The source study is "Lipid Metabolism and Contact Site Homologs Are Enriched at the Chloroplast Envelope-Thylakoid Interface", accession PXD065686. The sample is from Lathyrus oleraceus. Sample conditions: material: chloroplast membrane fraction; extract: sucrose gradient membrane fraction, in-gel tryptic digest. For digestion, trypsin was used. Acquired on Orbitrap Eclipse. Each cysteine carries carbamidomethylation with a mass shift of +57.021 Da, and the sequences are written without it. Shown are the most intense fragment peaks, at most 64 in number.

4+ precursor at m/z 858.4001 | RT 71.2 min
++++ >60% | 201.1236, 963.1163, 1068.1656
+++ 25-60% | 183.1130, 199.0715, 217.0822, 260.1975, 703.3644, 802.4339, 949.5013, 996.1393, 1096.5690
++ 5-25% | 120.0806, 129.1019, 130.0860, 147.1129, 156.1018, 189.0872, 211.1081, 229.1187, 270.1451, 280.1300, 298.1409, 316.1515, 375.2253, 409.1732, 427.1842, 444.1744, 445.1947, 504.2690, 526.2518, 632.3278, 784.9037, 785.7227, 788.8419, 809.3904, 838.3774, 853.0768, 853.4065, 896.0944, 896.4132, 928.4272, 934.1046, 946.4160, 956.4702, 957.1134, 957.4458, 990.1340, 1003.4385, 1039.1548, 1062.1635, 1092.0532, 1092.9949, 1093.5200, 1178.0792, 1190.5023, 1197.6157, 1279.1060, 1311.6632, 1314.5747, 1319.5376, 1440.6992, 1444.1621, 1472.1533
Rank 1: EVSEVSNESDGDRDLTEKENTFFVAQEDIK
Confidence: 99%
Mods: none; Calculated monoisotopic mass: 3429.5696 Da; Error: +0.5 ppm; Explained intensity: 79%; Bonds covered: 22 of 29; Observed mass: 3429.571 Da
Assignments: 201.1236 -> a2 | 963.1163 -> y25+++ | 1068.1656 -> y28+++ | 217.0822 -> int. SE | 949.5013 -> y8 | 996.1393 -> y26+++ | 703.3644 -> y6 | 1096.5690 -> y9 | 260.1975 -> y2 | 199.0715 -> int. SE-H2O | 802.4339 -> y7 | 298.1409 -> b3-H2O | 427.1842 -> b4-H2O | 934.1046 -> y24+++ | 316.1515 -> b3 | 1311.6632 -> y11 | 229.1187 -> b2 | 129.1019 -> y1-H2O | 211.1081 -> b2-H2O | 1197.6157 -> y10 | 147.1129 -> y1 | 189.0872 -> int. SE-CO | 1440.6992 -> y12 | 632.3278 -> y5 | 1178.0792 -> y20++ | 445.1947 -> b4 | 853.4065 -> y22+++ 13C | 1039.1548 -> y27+++ | 504.2690 -> y4 | 120.0806 -> immonium F | 785.7227 -> y20+++ | 130.0860 -> y1-NH3 | 444.1744 -> int. AQED | 1444.1621 -> y25++ | 375.2253 -> y3 | 784.9037 -> y13++ | 1279.1060 -> y22++ | 896.0944 -> y23+++ | 1092.0532 -> y18++ | 526.2518 -> b5-H2O | 853.0768 -> y22+++